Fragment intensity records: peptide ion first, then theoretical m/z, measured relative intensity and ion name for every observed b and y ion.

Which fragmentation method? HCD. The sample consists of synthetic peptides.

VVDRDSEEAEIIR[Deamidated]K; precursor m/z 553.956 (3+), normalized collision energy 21
731.363, 999 y12++
465.712, 929 b8++
530.366, 929 y4
565.752, 859 b10++
659.409, 799 y5
501.230, 779 b9++
417.282, 719 y3
730.446, 480 y6
199.144, 450 b2
930.416, 390 b8
622.294, 360 b11++
365.727, 320 y6++
801.374, 320 b7
401.190, 300 b7++
1130.496, 290 b10
147.113, 270 y1
780.897, 260 y13++
1001.453, 240 b9
304.198, 190 y2
859.488, 160 y7
678.836, 110 b12++
265.687, 90 y4++
330.208, 90 y5++
430.248, 80 y7++
1243.580, 80 b11
672.331, 60 b6
314.171, 40 b3
757.378, 40 b13++
336.669, 30 b6++
673.849, 30 y11++
538.285, 20 y9++
585.299, 10 b5

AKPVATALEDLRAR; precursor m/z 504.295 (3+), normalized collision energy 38
656.373, 999 y12++
558.312, 899 y10++
607.846, 440 y11++
258.174, 340 y4++
515.341, 220 y4
522.793, 220 y9++
175.119, 200 y1
200.139, 130 b2
472.270, 110 y8++
630.368, 70 y5
1115.617, 60 y10
246.156, 50 y2
872.495, 50 y7
943.532, 50 y8
315.688, 40 y5++
436.751, 40 y7++
759.411, 40 y6
1044.580, 40 y9
380.209, 20 y6++
1214.685, 20 y11
402.257, 10 y3

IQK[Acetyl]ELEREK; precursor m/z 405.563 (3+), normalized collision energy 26
487.269, 999 y7++
551.299, 649 y8++
674.383, 220 y5
803.426, 220 y6
561.299, 160 y4
147.113, 140 y1
242.150, 110 b2
432.257, 110 y3
337.695, 50 y5++
402.217, 50 y6++
541.298, 50 b4
412.255, 40 b3
281.153, 30 y4++
534.788, 30 b8++
276.155, 10 y2

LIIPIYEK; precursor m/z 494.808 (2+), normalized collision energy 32
649.356, 999 y5
227.175, 699 b2
762.440, 619 y6
439.219, 300 y3
325.181, 140 y5++
875.524, 70 y7
276.155, 60 y2
552.303, 60 y4
147.113, 50 y1
381.723, 40 y6++
340.259, 20 b3

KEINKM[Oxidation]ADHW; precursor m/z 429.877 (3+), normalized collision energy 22
542.266, 999 b9++
580.264, 799 y9++
205.097, 599 y1
515.742, 400 y8++
613.367, 400 b5
675.255, 400 y5

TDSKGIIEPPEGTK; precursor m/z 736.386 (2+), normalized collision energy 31
628.330, 999 y6
1040.562, 430 y10
870.457, 290 y8
757.373, 140 y7
602.314, 110 b6
844.441, 110 b8
305.182, 90 y3
489.230, 90 b5
983.541, 90 y9
584.832, 80 y11++
217.082, 70 b2
715.398, 70 b7
432.209, 50 b4
531.277, 50 y5
584.298, 40 b11++
147.113, 20 y1
304.114, 20 b3
685.862, 20 y13++
248.160, 10 y2

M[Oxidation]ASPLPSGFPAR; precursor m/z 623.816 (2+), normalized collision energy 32
941.520, 999 y9
731.383, 859 y7
219.080, 769 b2
306.112, 230 b3
1028.552, 230 y10
366.195, 170 y7++
343.209, 80 y3
844.468, 70 y8
634.331, 60 y6
175.119, 40 y1
516.249, 40 b5
547.299, 40 y5
1099.589, 40 y11
403.165, 30 b4
471.264, 30 y9++
422.737, 20 y8++
514.780, 20 y10++
490.277, 10 y4

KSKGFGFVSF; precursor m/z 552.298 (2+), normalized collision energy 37
166.086, 999 y1
253.118, 899 y2
752.409, 440 b7
851.477, 230 b8
548.319, 100 b5
605.341, 100 b6
216.134, 80 b2
344.229, 70 b3
376.708, 50 b7++
938.509, 50 b9
401.251, 40 b4
975.493, 20 y9
469.758, 10 b9++

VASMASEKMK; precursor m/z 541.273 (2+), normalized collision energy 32
911.432, 999 y8
693.360, 579 y6
171.113, 509 b2
456.220, 440 y8++
622.323, 370 y5
258.145, 260 b3
147.113, 210 y1
491.738, 210 y9++
982.470, 210 y9
824.400, 160 y7
406.248, 130 y3
278.153, 90 y2
412.704, 90 y7++
547.254, 90 b6
347.184, 60 y6++

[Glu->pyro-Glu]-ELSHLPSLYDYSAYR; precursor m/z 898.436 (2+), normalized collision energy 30
1234.574, 999 y10
449.214, 759 b4
562.298, 440 b5
659.315, 130 y5
1347.658, 100 y11
1137.521, 60 y9
937.405, 50 y7
175.119, 30 y1
774.342, 30 y6
338.182, 20 y2
742.862, 20 y12++
1050.489, 20 y8
496.251, 10 y4
674.333, 10 y11++
746.383, 10 b7
786.378, 10 y13++
859.467, 10 b8

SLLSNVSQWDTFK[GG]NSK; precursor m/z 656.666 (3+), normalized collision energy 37
201.123, 999 b2
590.326, 519 y4
953.469, 460 y7
1139.548, 440 y8
838.442, 390 y6
348.188, 330 y3
737.394, 290 y5
1354.639, 280 y10
234.145, 160 y2
314.207, 130 b3
147.113, 110 y1
1267.607, 80 y9
570.278, 40 y8++
614.351, 40 b6
515.282, 30 b5
1453.707, 30 y11
677.823, 20 y10++
401.239, 10 b4

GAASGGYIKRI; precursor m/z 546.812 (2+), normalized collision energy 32
806.488, 999 y7
893.520, 979 y8
447.264, 829 y8++
482.782, 689 y9++
129.066, 460 b2
749.467, 410 y6
964.557, 330 y9
403.748, 310 y7++
529.382, 310 y4
200.103, 290 b3
416.298, 270 y3
805.420, 230 b9
692.445, 200 y5
403.214, 160 b9++
518.301, 150 y10++
288.203, 140 y2
287.135, 100 b4
375.237, 90 y6++
346.726, 40 y5++
132.102, 30 y1
344.156, 30 b5
401.178, 20 b6
564.241, 20 b7
677.325, 20 b8

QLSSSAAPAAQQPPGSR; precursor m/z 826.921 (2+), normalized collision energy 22
1008.522, 999 y10
513.278, 709 y5
645.320, 370 b7
1079.559, 220 y11
1140.564, 170 b12
641.337, 130 y6
242.150, 120 b2
574.283, 110 b6
504.765, 90 y10++
769.395, 90 y7
1411.692, 90 y15
416.214, 80 b4
706.350, 70 y15++
840.432, 70 y8
1150.596, 70 y12
1237.617, 60 b13
329.182, 50 b3
503.246, 40 b5
540.283, 40 y11++
884.447, 40 b10
1012.506, 40 b11
1324.660, 40 y14
813.410, 30 b9
175.119, 20 y1
911.469, 20 y9
762.892, 10 y16++